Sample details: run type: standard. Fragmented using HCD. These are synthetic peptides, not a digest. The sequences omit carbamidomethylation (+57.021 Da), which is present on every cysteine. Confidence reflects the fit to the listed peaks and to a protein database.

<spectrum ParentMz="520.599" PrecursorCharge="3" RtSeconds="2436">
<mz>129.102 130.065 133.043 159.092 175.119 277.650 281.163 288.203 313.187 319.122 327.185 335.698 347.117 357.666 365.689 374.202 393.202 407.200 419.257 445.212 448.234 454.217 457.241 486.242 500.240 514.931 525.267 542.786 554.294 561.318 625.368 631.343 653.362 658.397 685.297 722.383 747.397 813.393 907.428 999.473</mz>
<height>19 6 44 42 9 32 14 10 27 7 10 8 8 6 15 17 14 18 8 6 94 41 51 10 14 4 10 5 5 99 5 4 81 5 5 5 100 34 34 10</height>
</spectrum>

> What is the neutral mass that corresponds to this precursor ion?
Neutral mass: 1558.775 Da; formula: (m/z − 1.00728) × 3.

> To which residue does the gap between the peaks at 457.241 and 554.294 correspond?
Subtraction gives 97.053, which matches the residue mass of proline (P) (97.053).

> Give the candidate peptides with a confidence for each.
KPSSGPVCWLCLR
Estimated probability: 0.99

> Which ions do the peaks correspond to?
133.043 is immonium C(cam) | 159.092 is immonium W | 175.119 is y1 | 277.650 is b6(2+) | 281.163 is y4(2+) | 288.203 is y2 | 313.187 is b3 | 319.122 is int CW-CO | 327.185 is b7(2+) | 347.117 is int CW | 365.689 is y5-NH3(2+) | 374.202 is y5(2+) | 407.200 is b8(2+) | 448.234 is y3 | 454.217 is y6(2+) | 457.241 is b5 | 500.240 is b9(2+) | 525.267 is int PSSGPV | 554.294 is b6 | 561.318 is y4 | 625.368 is a7 | 653.362 is b7 | 747.397 is y5 | 813.393 is b8 | 907.428 is y6 | 999.473 is b9

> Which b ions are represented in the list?
b3, b5, b6, b7, b8 and b9.